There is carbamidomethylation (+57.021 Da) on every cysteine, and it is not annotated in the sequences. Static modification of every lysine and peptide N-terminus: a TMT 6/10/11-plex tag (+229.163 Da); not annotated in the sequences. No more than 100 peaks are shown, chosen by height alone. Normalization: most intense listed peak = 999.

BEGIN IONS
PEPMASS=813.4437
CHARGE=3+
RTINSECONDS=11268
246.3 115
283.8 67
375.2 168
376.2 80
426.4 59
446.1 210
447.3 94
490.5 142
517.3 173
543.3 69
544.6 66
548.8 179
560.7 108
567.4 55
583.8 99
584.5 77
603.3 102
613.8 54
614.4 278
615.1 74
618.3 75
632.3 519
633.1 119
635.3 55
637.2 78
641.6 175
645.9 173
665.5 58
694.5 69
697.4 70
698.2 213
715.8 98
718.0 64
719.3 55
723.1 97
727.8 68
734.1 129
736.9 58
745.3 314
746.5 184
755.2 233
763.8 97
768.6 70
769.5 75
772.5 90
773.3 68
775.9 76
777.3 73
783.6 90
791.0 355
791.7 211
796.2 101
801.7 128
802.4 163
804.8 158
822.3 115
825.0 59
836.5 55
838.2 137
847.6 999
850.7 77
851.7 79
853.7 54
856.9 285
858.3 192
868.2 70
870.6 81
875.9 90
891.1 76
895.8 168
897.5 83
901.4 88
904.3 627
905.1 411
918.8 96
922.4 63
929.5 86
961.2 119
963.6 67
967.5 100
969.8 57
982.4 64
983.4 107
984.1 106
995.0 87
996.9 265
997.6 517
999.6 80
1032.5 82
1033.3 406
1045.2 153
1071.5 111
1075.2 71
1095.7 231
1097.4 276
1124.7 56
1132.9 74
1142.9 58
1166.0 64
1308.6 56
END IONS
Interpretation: QAGGAPSALLADLDALIDAAEAR (prob. 0.99)
Modified residues: only the fixed ones; Chemical formula: C102[13C]4H177N28[15N]O36; Share of listed intensity explained: 39%; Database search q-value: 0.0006; Source protein: Sentrin-specific protease 2 (PAPYR_9456, A0ABQ8U8B2); Residues: 673-695; Taxon: Paratrimastix pyriformis; Order taken from the database: Q1-G4, P6-L9, A22-R23
Annotated peaks: y2 at 246.3, y3 at 375.2, y4 at 446.1, y5 at 517.3, b4 at 543.3, b11^2 at 583.8, b5 at 614.4, y6 at 632.3, y6 M+1 at 633.1, b12^2 at 641.6, b13^2 at 698.2, y7 at 745.3, b14-18^2 at 746.5, b15^2 at 791.0, b16^2 at 847.6, y8 at 858.3, b17^2 at 904.3, y9 at 929.5, b9 at 982.4, b10 at 1095.7, b21^2 at 1097.4

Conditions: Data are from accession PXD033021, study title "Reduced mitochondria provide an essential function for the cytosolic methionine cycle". Sample origin: Paratrimastix pyriformis. The sample: material: cells; tmt channels: differential centrifugation subcellular fractions (LOPIT). Protein digestion was performed with trypsin. For these measurements the instrument was Orbitrap Fusion and fragmentation was done by CID. Fragment masses are of low resolution, good to about 0.5 m/z.